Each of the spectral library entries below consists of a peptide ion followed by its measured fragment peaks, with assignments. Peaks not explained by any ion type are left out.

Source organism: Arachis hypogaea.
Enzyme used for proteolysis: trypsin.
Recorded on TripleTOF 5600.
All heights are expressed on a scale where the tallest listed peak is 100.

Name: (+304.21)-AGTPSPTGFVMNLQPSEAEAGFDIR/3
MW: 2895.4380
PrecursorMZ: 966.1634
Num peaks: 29
158.092 7 y1-NH3
175.121 15 y1
228.135 7 internal NL
246.092 19 internal MN
288.121 7 internal SEA
288.204 100 y2
314.135 7 internal PSE
345.162 8 internal VMN
359.179 7 internal MNL
376.243 25 b1
403.197 10 internal PTGF
433.273 12 b2
506.317 11 a3
534.310 54 b3
607.329 12 y5
678.362 25 y6
700.384 15 b5-H2O
718.406 32 b5
807.414 11 y7
878.448 22 y8
955.517 13 b8-H2O
973.521 36 b8
1094.495 9 y10
1120.594 32 b9
1191.565 7 y11
1219.659 16 b10
1302.586 7 y12-NH3
1319.611 14 y12
1432.716 7 y13
Estimated confidence: 99%

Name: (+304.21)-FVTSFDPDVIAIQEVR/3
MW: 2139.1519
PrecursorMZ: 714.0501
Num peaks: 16
175.118 54 y1
274.188 81 y2
328.114 36 internal DPD
403.231 38 y3
424.283 38 a1
425.240 36 internal PDVI
644.373 89 y5
652.391 43 b3
721.414 54 b4-H2O
739.436 35 b4
828.490 59 y7
927.571 57 y8
1001.532 84 b6
1042.597 61 y9
1213.625 100 b8
1312.667 59 b9
Estimated confidence: 99%

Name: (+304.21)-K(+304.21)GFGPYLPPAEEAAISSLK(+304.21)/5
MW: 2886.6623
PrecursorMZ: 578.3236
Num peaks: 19
136.078 58 immonium Y
266.149 23 internal PPA
305.214 37 intact tag
395.193 66 internal PPAE
427.180 21 internal PAEE
451.314 100 y1
499.811 53 b4^2
524.234 26 internal PPAEE
548.350 13 b5^2
564.396 16 y2
737.512 26 b1
738.470 14 y4
794.528 18 b2
913.602 23 a3
941.596 34 b3
1230.733 82 a6
1258.747 77 b6
1343.816 30 a7
1371.821 13 b7
Estimated confidence: 99%